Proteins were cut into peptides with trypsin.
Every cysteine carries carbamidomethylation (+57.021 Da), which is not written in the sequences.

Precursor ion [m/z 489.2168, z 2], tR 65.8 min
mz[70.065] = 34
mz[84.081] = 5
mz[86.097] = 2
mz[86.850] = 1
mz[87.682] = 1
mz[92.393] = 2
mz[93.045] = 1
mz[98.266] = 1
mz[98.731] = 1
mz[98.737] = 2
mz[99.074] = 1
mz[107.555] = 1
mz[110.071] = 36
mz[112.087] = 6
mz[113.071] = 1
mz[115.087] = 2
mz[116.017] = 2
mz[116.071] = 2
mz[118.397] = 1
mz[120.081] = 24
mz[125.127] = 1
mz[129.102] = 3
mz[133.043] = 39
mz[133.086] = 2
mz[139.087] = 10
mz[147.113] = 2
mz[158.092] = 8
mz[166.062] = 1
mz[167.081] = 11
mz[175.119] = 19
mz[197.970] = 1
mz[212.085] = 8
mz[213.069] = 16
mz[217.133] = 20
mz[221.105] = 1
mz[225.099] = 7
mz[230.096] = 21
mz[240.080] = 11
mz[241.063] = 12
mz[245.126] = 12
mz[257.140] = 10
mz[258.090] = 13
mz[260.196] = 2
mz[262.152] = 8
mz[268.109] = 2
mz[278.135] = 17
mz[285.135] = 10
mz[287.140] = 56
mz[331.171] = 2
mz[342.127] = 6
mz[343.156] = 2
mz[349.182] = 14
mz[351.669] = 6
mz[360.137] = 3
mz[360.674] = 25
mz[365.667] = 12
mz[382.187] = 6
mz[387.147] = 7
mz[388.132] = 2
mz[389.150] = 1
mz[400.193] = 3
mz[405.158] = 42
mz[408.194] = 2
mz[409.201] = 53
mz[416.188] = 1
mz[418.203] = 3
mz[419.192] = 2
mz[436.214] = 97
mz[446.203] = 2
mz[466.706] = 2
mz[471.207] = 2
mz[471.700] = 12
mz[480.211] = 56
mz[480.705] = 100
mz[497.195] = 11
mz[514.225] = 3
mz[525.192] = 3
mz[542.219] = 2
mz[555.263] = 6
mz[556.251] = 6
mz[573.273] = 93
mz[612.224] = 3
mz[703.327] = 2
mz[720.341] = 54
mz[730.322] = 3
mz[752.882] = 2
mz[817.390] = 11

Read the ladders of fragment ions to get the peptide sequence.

Precursor m/z 489.2168, charge 2+, neutral mass 976.419 Da.

y ions read from the C-terminal end; the starting point is water plus a proton (19.018):
y1 175.119: +156.101 = R
y2 262.152: +87.033 = S
y3 349.182: +87.030 = S
y4 436.214: +87.032 = S
y5 573.273: +137.059 = H
y6 720.341: +147.068 = F
y7 817.390: +97.049 = P
Taking the last y ion from MH+ leaves 160.04 = C(+57.02)

b series (read from the N-terminus; start 1.007, a proton):
b2 258.090: +257.083 = a gap, perhaps C(+57.02) + P, or E + Q
b3 405.158: +147.068 = F
b4 542.219: +137.061 = H

CPFHSSSR matches; calculated mass 976.418 Da.

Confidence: very strong, 99%
Explained peaks:
70.065	immonium P
110.071	immonium H
112.087	immonium R-17
120.081	immonium F
133.043	a1
158.092	y1-17
175.119	y1
225.099	int HS
230.096	a2
240.080	b2-18
245.126	y2-17
257.140	int FH-28
258.090	b2
262.152	y2
278.135	y5-18^2
285.135	int FH
287.140	y5^2
331.171	y3-18
349.182	y3
351.669	y6-18^2
360.674	y6^2
382.187	int PFH
387.147	b3-18
400.193	y7-18^2
405.158	b3
409.201	y7^2
418.203	y4-18
419.192	y4-17
436.214	y4
480.211	precursor-18^2
480.705	precursor-17^2
514.225	a4
542.219	b4
555.263	y5-18
556.251	y5-17
573.273	y5
720.341	y6
817.390	y7